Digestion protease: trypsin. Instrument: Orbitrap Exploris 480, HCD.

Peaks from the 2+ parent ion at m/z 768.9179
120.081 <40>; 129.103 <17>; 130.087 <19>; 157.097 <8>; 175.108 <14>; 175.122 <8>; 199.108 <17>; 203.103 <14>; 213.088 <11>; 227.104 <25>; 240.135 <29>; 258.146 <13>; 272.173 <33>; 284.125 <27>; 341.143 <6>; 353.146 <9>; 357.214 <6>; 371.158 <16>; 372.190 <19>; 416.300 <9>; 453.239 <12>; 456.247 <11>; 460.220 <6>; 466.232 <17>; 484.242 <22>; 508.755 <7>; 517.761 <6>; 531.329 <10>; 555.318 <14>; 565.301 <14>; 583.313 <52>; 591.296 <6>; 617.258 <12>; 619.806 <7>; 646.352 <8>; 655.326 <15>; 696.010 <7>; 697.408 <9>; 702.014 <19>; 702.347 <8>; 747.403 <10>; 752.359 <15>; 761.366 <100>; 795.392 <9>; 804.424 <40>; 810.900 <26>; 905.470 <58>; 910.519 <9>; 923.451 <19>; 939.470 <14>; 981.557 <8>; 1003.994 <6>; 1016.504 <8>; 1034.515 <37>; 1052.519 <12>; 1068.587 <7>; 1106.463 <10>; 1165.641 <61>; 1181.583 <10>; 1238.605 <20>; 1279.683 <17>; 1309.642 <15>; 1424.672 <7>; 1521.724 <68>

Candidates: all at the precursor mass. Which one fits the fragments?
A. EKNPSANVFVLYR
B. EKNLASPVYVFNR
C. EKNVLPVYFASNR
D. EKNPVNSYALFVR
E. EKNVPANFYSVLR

Answer: A (EKNPSANVFVLYR). Looking at matched b and y ions, we get 9 for A, 6 for B, 6 for C, 7 for D and 6 for E.

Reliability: near certain, 99%
Assignments:
* 120.08 = Imm-F
* 175.12 = y1
* 240.14 = b2-18
* 258.15 = b2
* 372.19 = b3
* 697.41 = y5
* 910.52 = y7
* 981.56 = y8
* 1068.59 = y9
* 1165.64 = y10
* 1279.68 = y11